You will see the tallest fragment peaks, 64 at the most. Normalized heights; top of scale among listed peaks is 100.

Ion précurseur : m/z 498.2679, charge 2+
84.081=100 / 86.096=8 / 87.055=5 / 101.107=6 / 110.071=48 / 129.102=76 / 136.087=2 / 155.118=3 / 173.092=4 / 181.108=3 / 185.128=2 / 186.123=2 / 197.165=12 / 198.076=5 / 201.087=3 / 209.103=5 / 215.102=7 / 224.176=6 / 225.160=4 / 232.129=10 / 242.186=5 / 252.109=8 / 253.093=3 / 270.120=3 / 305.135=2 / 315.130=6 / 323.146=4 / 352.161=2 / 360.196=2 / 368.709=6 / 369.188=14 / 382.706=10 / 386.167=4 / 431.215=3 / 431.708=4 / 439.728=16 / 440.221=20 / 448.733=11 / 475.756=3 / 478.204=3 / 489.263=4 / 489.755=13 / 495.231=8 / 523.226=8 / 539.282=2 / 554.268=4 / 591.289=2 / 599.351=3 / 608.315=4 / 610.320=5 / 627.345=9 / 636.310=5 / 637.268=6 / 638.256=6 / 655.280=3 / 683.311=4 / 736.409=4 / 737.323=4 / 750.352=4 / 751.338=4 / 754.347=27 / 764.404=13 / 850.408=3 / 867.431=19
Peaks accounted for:
| m/z | ion |
|---|---|
| 232.129 | y2 |
| 369.188 | y3 |
| 440.221 | y4 |
| 554.268 | y5 |
| 683.311 | y6 |
| 754.347 | y7 |
| 867.431 | y8 |
| 242.186 | b2 |
| 627.345 | b6 |
| 764.404 | b7 |
| 382.706 | b7 2+ |
| 439.728 | b8 2+ |
| 215.102 | y2-NH3 |
| 352.161 | y3-NH3 |
| 737.323 | y7-NH3 |
| 850.408 | y8-NH3 |
| 224.176 | b2-H2O |
| 225.160 | b2-NH3 |
| 539.282 | b5-NH3 |
| 610.320 | b6-NH3 |
| 431.215 | b8-NH3 2+ |
| 101.107 | a1 |
| 599.351 | a6 |
| 736.409 | a7 |
| 489.263 | prec-H2O 2+ |
| 489.755 | prec-NH3 2+ |
| 173.092 | internal AE-CO |
| 181.108 | internal AH-CO |
| 185.128 | internal LA |
| 201.087 | internal AE |
| 209.103 | internal AH |
| 252.109 | internal HN |
| 315.130 | internal AEN |
| 323.146 | internal NAH |
| 386.167 | internal AENA |
| 84.081 | imm. K-NH3 |
| 86.096 | imm. L/I |
| 87.055 | imm. N |
| 110.071 | imm. H |
Rank 1: KLAENAHNV
Posterior probability: 0.99
Other possibilities: none close
Precursor error: +1.7 ppm
Intensity explained: 69%
Observed mass: 994.521 Da
Residues whose order the peaks leave open: none

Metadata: The biological source of the sample is Homo sapiens. Sample details: run type: fraction series; strain: SK-N-MC expressing HLA-A*02:01; material: cells; health: Ewing sarcoma; treatment: interferon gamma; dose: 100 IU/mL; time: 24 h; extract: HLA class I peptides (bb7.2 immunoprecipitation); fraction: 9. Peptides analyzed as is, no protease digest. Spectra were recorded on Orbitrap Fusion using HCD fragmentation.